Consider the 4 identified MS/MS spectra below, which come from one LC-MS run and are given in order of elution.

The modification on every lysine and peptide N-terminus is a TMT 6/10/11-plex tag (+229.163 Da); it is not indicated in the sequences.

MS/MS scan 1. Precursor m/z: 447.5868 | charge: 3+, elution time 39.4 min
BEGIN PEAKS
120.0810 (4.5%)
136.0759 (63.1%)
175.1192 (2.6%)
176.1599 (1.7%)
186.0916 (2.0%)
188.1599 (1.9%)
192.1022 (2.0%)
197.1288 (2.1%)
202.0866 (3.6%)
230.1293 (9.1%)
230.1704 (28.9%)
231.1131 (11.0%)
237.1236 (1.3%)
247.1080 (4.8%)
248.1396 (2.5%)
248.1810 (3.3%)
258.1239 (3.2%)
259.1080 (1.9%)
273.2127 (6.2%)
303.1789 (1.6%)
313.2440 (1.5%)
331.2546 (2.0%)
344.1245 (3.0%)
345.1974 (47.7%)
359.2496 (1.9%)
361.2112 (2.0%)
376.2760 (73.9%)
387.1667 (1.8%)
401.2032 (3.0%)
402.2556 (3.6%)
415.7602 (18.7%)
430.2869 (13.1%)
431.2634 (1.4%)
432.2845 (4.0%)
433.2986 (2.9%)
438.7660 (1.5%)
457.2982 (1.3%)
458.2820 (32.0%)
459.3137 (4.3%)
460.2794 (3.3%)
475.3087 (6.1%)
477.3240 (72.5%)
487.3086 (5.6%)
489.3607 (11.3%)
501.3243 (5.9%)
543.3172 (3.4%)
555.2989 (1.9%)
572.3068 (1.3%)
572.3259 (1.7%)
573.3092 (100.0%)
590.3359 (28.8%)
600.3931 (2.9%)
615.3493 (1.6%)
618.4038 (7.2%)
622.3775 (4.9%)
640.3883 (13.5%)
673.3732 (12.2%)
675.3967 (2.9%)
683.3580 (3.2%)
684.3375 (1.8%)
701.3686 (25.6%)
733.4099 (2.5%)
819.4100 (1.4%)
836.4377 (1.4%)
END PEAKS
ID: DLDQYTK
Assignment confidence: high, 98%
Annotated peaks:
BEGIN PEAKS
120.0810 (4.5%) [n/a]
136.0759 (63.1%) [imm. Y]
175.1192 (2.6%) [n/a]
176.1599 (1.7%) [n/a]
186.0916 (2.0%) [n/a]
188.1599 (1.9%) [n/a]
192.1022 (2.0%) [n/a]
197.1288 (2.1%) [n/a]
202.0866 (3.6%) [n/a]
230.1293 (9.1%) [n/a]
230.1704 (28.9%) [intact tag]
231.1131 (11.0%) [n/a]
237.1236 (1.3%) [n/a]
247.1080 (4.8%) [n/a]
248.1396 (2.5%) [n/a]
248.1810 (3.3%) [n/a]
258.1239 (3.2%) [n/a]
259.1080 (1.9%) [n/a]
273.2127 (6.2%) [n/a]
303.1789 (1.6%) [n/a]
313.2440 (1.5%) [n/a]
331.2546 (2.0%) [n/a]
344.1245 (3.0%) [n/a]
345.1974 (47.7%) [b1]
359.2496 (1.9%) [y1-NH3]
361.2112 (2.0%) [n/a]
376.2760 (73.9%) [y1]
387.1667 (1.8%) [n/a]
401.2032 (3.0%) [n/a]
402.2556 (3.6%) [n/a]
415.7602 (18.7%) [n/a]
430.2869 (13.1%) [a2]
431.2634 (1.4%) [n/a]
432.2845 (4.0%) [n/a]
433.2986 (2.9%) [n/a]
438.7660 (1.5%) [n/a]
457.2982 (1.3%) [n/a]
458.2820 (32.0%) [b2]
459.3137 (4.3%) [y2-H2O]
460.2794 (3.3%) [n/a]
475.3087 (6.1%) [n/a]
477.3240 (72.5%) [y2]
487.3086 (5.6%) [n/a]
489.3607 (11.3%) [n/a]
501.3243 (5.9%) [n/a]
543.3172 (3.4%) [n/a]
555.2989 (1.9%) [b3-H2O]
572.3068 (1.3%) [n/a]
572.3259 (1.7%) [n/a]
573.3092 (100.0%) [b3]
590.3359 (28.8%) [n/a]
600.3931 (2.9%) [n/a]
615.3493 (1.6%) [n/a]
618.4038 (7.2%) [n/a]
622.3775 (4.9%) [y3-H2O]
640.3883 (13.5%) [y3]
673.3732 (12.2%) [a4]
675.3967 (2.9%) [n/a]
683.3580 (3.2%) [b4-H2O]
684.3375 (1.8%) [b4-NH3]
701.3686 (25.6%) [b4]
733.4099 (2.5%) [n/a]
819.4100 (1.4%) [n/a]
836.4377 (1.4%) [n/a]
END PEAKS

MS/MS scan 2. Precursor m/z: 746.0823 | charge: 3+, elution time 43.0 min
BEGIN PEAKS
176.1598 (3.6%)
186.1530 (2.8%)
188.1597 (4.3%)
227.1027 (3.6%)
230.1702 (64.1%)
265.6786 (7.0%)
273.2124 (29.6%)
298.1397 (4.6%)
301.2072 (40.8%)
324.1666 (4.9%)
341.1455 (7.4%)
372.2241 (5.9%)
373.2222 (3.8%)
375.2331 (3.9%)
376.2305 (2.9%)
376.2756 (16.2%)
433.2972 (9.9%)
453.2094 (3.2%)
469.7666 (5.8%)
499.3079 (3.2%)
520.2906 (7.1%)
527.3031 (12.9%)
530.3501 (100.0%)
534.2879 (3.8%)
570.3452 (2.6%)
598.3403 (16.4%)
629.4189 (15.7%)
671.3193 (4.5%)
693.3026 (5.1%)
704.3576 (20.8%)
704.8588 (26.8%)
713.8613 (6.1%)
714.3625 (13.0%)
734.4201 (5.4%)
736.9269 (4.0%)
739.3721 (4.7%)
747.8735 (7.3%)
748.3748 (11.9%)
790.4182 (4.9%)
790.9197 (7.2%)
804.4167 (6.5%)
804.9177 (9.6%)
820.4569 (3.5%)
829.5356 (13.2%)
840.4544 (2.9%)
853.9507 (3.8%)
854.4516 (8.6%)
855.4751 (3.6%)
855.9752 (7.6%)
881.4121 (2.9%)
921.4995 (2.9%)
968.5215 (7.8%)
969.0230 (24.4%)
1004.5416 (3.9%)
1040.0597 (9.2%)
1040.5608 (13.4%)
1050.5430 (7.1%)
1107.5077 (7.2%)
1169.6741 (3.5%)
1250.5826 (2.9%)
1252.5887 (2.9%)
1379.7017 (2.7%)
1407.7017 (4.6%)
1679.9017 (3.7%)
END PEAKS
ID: APEAPSREPGADSIVPGK
Assignment confidence: high, 99%
Annotated peaks:
BEGIN PEAKS
176.1598 (3.6%) [n/a]
186.1530 (2.8%) [n/a]
188.1597 (4.3%) [n/a]
227.1027 (3.6%) [internal PE]
230.1702 (64.1%) [intact tag]
265.6786 (7.0%) [y3^2+]
273.2124 (29.6%) [a1]
298.1397 (4.6%) [internal PEA]
301.2072 (40.8%) [b1]
324.1666 (4.9%) [n/a]
341.1455 (7.4%) [internal PGAD]
372.2241 (5.9%) [n/a]
373.2222 (3.8%) [n/a]
375.2331 (3.9%) [n/a]
376.2305 (2.9%) [n/a]
376.2756 (16.2%) [y1]
433.2972 (9.9%) [y2]
453.2094 (3.2%) [n/a]
469.7666 (5.8%) [b7^2+]
499.3079 (3.2%) [a3]
520.2906 (7.1%) [n/a]
527.3031 (12.9%) [b3]
530.3501 (100.0%) [y3]
534.2879 (3.8%) [b8^2+]
570.3452 (2.6%) [a4]
598.3403 (16.4%) [b4]
629.4189 (15.7%) [y4]
671.3193 (4.5%) [n/a]
693.3026 (5.1%) [n/a]
704.3576 (20.8%) [b12^2+]
704.8588 (26.8%) [b12^2+ isotope]
713.8613 (6.1%) [n/a]
714.3625 (13.0%) [n/a]
734.4201 (5.4%) [n/a]
736.9269 (4.0%) [n/a]
739.3721 (4.7%) [n/a]
747.8735 (7.3%) [b13^2+]
748.3748 (11.9%) [b13^2+ isotope]
790.4182 (4.9%) [n/a]
790.9197 (7.2%) [n/a]
804.4167 (6.5%) [b14^2+]
804.9177 (9.6%) [b14^2+ isotope]
820.4569 (3.5%) [n/a]
829.5356 (13.2%) [y6]
840.4544 (2.9%) [n/a]
853.9507 (3.8%) [b15^2+]
854.4516 (8.6%) [n/a]
855.4751 (3.6%) [y15^2+]
855.9752 (7.6%) [n/a]
881.4121 (2.9%) [n/a]
921.4995 (2.9%) [b7-NH3]
968.5215 (7.8%) [y17^2+]
969.0230 (24.4%) [n/a]
1004.5416 (3.9%) [n/a]
1040.0597 (9.2%) [n/a]
1040.5608 (13.4%) [n/a]
1050.5430 (7.1%) [b8-NH3]
1107.5077 (7.2%) [n/a]
1169.6741 (3.5%) [y10]
1250.5826 (2.9%) [n/a]
1252.5887 (2.9%) [n/a]
1379.7017 (2.7%) [n/a]
1407.7017 (4.6%) [b12]
1679.9017 (3.7%) [n/a]
END PEAKS

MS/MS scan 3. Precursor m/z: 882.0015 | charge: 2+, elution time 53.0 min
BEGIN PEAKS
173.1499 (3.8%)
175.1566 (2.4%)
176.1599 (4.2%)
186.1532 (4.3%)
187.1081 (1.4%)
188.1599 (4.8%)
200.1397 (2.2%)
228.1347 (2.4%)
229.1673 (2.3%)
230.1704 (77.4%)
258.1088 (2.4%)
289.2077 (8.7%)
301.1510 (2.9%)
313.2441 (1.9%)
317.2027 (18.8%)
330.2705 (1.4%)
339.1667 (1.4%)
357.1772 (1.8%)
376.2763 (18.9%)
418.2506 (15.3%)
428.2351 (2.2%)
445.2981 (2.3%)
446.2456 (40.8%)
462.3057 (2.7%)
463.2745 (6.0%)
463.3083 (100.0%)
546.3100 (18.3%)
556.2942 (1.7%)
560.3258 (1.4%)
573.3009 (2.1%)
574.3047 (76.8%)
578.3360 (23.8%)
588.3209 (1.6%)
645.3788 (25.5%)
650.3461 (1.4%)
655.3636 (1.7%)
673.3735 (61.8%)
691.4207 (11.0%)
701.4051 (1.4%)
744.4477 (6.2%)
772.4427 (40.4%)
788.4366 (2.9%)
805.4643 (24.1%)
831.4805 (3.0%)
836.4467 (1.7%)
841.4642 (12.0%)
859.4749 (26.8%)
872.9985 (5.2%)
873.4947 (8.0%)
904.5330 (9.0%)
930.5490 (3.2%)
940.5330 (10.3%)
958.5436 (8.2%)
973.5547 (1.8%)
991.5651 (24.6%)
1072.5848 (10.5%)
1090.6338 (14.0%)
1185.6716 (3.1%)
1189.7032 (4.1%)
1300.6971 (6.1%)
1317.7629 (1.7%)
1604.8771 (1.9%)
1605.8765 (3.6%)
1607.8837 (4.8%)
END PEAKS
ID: SEQVVSVNIDSK
Assignment confidence: high, 99%
Annotated peaks:
BEGIN PEAKS
173.1499 (3.8%) [n/a]
175.1566 (2.4%) [n/a]
176.1599 (4.2%) [n/a]
186.1532 (4.3%) [n/a]
187.1081 (1.4%) [internal VS]
188.1599 (4.8%) [n/a]
200.1397 (2.2%) [internal QV-CO]
228.1347 (2.4%) [internal QV]
229.1673 (2.3%) [n/a]
230.1704 (77.4%) [intact tag]
258.1088 (2.4%) [internal EQ]
289.2077 (8.7%) [a1]
301.1510 (2.9%) [internal SVN]
313.2441 (1.9%) [n/a]
317.2027 (18.8%) [b1]
330.2705 (1.4%) [n/a]
339.1667 (1.4%) [internal EQV-H2O]
357.1772 (1.8%) [internal EQV]
376.2763 (18.9%) [y1]
418.2506 (15.3%) [a2]
428.2351 (2.2%) [b2-H2O]
445.2981 (2.3%) [y2-H2O]
446.2456 (40.8%) [b2]
462.3057 (2.7%) [n/a]
463.2745 (6.0%) [n/a]
463.3083 (100.0%) [y2]
546.3100 (18.3%) [a3]
556.2942 (1.7%) [b3-H2O]
560.3258 (1.4%) [y3-H2O]
573.3009 (2.1%) [n/a]
574.3047 (76.8%) [b3]
578.3360 (23.8%) [y3]
588.3209 (1.6%) [n/a]
645.3788 (25.5%) [a4]
650.3461 (1.4%) [n/a]
655.3636 (1.7%) [b4-H2O]
673.3735 (61.8%) [b4]
691.4207 (11.0%) [y4]
701.4051 (1.4%) [n/a]
744.4477 (6.2%) [a5]
772.4427 (40.4%) [b5]
788.4366 (2.9%) [y5-NH3]
805.4643 (24.1%) [y5]
831.4805 (3.0%) [a6]
836.4467 (1.7%) [n/a]
841.4642 (12.0%) [b6-H2O]
859.4749 (26.8%) [b6]
872.9985 (5.2%) [parent-H2O^2+]
873.4947 (8.0%) [parent-NH3^2+]
904.5330 (9.0%) [y6]
930.5490 (3.2%) [a7]
940.5330 (10.3%) [b7-H2O]
958.5436 (8.2%) [b7]
973.5547 (1.8%) [y7-H2O]
991.5651 (24.6%) [y7]
1072.5848 (10.5%) [b8]
1090.6338 (14.0%) [y8]
1185.6716 (3.1%) [b9]
1189.7032 (4.1%) [y9]
1300.6971 (6.1%) [b10]
1317.7629 (1.7%) [y10]
1604.8771 (1.9%) [n/a]
1605.8765 (3.6%) [n/a]
1607.8837 (4.8%) [n/a]
END PEAKS

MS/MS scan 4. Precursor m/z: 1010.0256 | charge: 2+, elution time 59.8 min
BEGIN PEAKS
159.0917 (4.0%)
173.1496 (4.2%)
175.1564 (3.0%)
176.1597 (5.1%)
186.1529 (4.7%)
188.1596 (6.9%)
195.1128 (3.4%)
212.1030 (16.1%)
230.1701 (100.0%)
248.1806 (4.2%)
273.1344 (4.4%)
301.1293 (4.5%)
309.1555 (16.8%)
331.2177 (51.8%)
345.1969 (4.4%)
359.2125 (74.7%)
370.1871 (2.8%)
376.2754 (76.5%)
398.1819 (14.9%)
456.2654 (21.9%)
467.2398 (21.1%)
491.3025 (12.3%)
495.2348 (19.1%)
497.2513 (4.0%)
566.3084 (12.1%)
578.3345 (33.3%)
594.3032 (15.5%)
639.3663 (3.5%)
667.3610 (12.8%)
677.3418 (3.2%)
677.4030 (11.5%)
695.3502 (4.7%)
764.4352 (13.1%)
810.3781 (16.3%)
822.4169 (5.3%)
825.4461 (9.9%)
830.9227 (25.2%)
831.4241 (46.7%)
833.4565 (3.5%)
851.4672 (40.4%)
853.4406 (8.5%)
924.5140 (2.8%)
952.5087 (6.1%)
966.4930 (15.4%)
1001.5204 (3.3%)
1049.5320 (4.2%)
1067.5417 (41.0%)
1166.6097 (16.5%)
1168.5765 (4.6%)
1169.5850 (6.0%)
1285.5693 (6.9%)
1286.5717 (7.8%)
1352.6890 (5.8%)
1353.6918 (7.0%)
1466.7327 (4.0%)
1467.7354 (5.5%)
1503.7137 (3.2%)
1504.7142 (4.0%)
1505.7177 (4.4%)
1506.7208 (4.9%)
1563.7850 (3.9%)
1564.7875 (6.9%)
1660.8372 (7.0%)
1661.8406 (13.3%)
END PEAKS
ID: EPPNWVTDSSVSDK
Assignment confidence: high, 99%
Annotated peaks:
BEGIN PEAKS
159.0917 (4.0%) [imm. W]
173.1496 (4.2%) [n/a]
175.1564 (3.0%) [n/a]
176.1597 (5.1%) [n/a]
186.1529 (4.7%) [n/a]
188.1596 (6.9%) [n/a]
195.1128 (3.4%) [internal PP]
212.1030 (16.1%) [internal PN]
230.1701 (100.0%) [intact tag]
248.1806 (4.2%) [n/a]
273.1344 (4.4%) [internal NW-CO]
301.1293 (4.5%) [internal NW]
309.1555 (16.8%) [internal PPN]
331.2177 (51.8%) [a1]
345.1969 (4.4%) [n/a]
359.2125 (74.7%) [b1]
370.1871 (2.8%) [n/a]
376.2754 (76.5%) [y1]
398.1819 (14.9%) [internal PNW]
456.2654 (21.9%) [b2]
467.2398 (21.1%) [n/a]
491.3025 (12.3%) [y2]
495.2348 (19.1%) [internal PPNW]
497.2513 (4.0%) [internal PNWV]
566.3084 (12.1%) [n/a]
578.3345 (33.3%) [y3]
594.3032 (15.5%) [internal PPNWV]
639.3663 (3.5%) [a4]
667.3610 (12.8%) [b4]
677.3418 (3.2%) [n/a]
677.4030 (11.5%) [y4]
695.3502 (4.7%) [internal PPNWVT]
764.4352 (13.1%) [y5]
810.3781 (16.3%) [n/a]
822.4169 (5.3%) [y13-NH3^2+]
825.4461 (9.9%) [a5]
830.9227 (25.2%) [y13^2+]
831.4241 (46.7%) [y13^2+ isotope]
833.4565 (3.5%) [y6-H2O]
851.4672 (40.4%) [y6]
853.4406 (8.5%) [b5]
924.5140 (2.8%) [a6]
952.5087 (6.1%) [b6]
966.4930 (15.4%) [y7]
1001.5204 (3.3%) [parent-NH3^2+]
1049.5320 (4.2%) [y8-H2O]
1067.5417 (41.0%) [y8]
1166.6097 (16.5%) [y9]
1168.5765 (4.6%) [b8]
1169.5850 (6.0%) [b8 isotope]
1285.5693 (6.9%) [n/a]
1286.5717 (7.8%) [n/a]
1352.6890 (5.8%) [y10]
1353.6918 (7.0%) [y10 isotope]
1466.7327 (4.0%) [y11]
1467.7354 (5.5%) [y11 isotope]
1503.7137 (3.2%) [n/a]
1504.7142 (4.0%) [n/a]
1505.7177 (4.4%) [n/a]
1506.7208 (4.9%) [n/a]
1563.7850 (3.9%) [y12]
1564.7875 (6.9%) [y12 isotope]
1660.8372 (7.0%) [y13]
1661.8406 (13.3%) [y13 isotope]
END PEAKS

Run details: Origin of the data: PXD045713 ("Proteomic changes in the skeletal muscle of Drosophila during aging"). The sample was taken from Drosophila melanogaster. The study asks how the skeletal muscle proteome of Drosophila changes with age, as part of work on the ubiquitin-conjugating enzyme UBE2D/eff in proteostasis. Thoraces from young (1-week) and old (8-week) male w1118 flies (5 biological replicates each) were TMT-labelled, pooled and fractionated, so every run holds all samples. Sample conditions: run type: fraction series; strain: w1118; material: thorax (skeletal muscle), male; mixed conditions: age 1 week and 8 weeks; fraction: 11. Peptides were produced with trypsin as the protease. Measured on Orbitrap Fusion (HCD).